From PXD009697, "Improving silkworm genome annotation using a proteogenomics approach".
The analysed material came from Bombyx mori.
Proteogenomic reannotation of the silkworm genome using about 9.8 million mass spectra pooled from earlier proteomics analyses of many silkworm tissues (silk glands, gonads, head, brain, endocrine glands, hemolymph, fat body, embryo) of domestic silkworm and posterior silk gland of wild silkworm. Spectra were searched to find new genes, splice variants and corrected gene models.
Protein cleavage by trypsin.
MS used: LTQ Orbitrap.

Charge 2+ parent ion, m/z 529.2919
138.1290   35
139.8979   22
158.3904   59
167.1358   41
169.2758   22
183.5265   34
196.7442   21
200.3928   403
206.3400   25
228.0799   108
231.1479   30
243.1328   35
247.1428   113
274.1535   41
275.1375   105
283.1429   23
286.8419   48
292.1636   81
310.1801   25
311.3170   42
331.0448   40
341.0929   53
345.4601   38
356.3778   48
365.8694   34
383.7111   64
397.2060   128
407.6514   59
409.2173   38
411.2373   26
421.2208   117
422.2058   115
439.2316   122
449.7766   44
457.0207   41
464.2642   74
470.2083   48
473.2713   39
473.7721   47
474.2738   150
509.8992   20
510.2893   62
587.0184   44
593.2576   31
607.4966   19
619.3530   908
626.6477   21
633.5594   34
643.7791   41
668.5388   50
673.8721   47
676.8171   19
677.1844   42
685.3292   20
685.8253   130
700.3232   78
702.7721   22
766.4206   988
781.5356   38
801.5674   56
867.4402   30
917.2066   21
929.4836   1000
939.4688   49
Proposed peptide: KYFPLSFR [0.85]; something unlisted [0.15]
PTMs: none
Formula: C53H76N12O11
Monoisotopic mass: 1056.5757 Da
Error: -6.0 ppm
Cleavages seen: 4 of 7
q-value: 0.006
Order not shown by the fragments: P4-L5, S6-R8
Assigned peaks:
* 274.1535 = b2-18
* 275.1375 = b2-17
* 292.1636 = b2
* 310.1801 = y5^2
* 383.7111 = y6^2
* 409.2173 = y3
* 411.2373 = a3
* 421.2208 = b3-18
* 422.2058 = b3-17
* 439.2316 = b3
* 619.3530 = y5
* 766.4206 = y6
* 929.4836 = y7